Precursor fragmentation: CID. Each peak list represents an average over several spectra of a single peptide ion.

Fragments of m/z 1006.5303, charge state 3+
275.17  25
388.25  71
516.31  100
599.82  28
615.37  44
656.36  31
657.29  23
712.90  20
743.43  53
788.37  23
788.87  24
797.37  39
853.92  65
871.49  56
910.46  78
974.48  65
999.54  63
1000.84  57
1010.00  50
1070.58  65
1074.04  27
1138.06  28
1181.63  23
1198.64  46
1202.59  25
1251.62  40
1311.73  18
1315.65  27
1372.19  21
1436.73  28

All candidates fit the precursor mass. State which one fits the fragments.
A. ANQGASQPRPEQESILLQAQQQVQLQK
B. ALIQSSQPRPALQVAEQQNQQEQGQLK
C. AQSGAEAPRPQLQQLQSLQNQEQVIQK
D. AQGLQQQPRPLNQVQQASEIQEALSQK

Pick A, ANQGASQPRPEQESILLQAQQQVQLQK. Counting the matched b and y ions gives 23 for A, 2 for B, 5 for C and 2 for D.

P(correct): 0.99
Ions assigned: {"y2+": 275.17, "y3+": 388.25, "y4+": 516.31, "y10++": 599.82, "y5+": 615.37, "y11++": 656.36, "b7+": 657.29, "y12++": 712.90, "y6+": 743.43, "b15-H2O++": 788.37, "b15-H2O++ isotope": 788.87, "b15++": 797.37, "b16++": 853.92, "y7+": 871.49, "b18++": 974.48, "y8+": 999.54, "precursor-NH3+++": 1000.84, "b19++": 1010.00, "y9+": 1070.58, "b20++": 1074.04, "b21++": 1138.06, "y10+": 1198.64, "b23++": 1251.62, "y11+": 1311.73, "b24++": 1315.65, "b25++": 1372.19}